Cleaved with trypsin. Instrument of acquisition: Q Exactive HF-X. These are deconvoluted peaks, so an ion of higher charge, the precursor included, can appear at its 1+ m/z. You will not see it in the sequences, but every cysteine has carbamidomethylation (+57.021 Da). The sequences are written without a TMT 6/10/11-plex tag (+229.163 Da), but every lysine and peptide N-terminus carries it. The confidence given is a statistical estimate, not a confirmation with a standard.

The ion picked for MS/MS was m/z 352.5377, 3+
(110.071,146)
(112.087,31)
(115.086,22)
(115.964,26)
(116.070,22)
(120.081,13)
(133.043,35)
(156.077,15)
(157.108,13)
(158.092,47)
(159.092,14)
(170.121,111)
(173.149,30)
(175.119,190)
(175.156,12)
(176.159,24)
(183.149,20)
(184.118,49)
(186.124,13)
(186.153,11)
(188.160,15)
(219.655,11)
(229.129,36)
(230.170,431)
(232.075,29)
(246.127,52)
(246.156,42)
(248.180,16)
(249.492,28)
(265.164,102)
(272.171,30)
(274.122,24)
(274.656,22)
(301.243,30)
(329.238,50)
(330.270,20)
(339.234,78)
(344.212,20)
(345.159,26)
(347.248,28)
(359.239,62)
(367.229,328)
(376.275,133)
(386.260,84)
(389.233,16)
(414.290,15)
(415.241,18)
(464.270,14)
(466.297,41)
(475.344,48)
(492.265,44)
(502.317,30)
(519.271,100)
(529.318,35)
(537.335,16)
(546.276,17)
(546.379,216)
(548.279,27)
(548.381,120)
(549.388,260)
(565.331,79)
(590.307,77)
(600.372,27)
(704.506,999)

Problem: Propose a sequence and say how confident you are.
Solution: HVACLAR (99%)

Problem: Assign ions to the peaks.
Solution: 175.119 y1, 246.156 y2, 359.239 y3, 519.271 y4, 590.307 y5, 367.229 b1, 184.118 b1^2, 466.297 b2, 537.335 b3, 157.108 y1-H2O, 158.092 y1-NH3, 229.129 y2-NH3, 339.234 a1, 345.159 int(ACL), 110.071 immonium H, 112.087 immonium R-NH3, 133.043 immonium C(cam), 230.170 whole tag

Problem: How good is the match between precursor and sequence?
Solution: The error is +0.4 ppm relative to the theoretical m/z of 352.5376.

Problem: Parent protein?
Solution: Protein scribble homolog (SCRIB, Q14160), residues 861 to 867.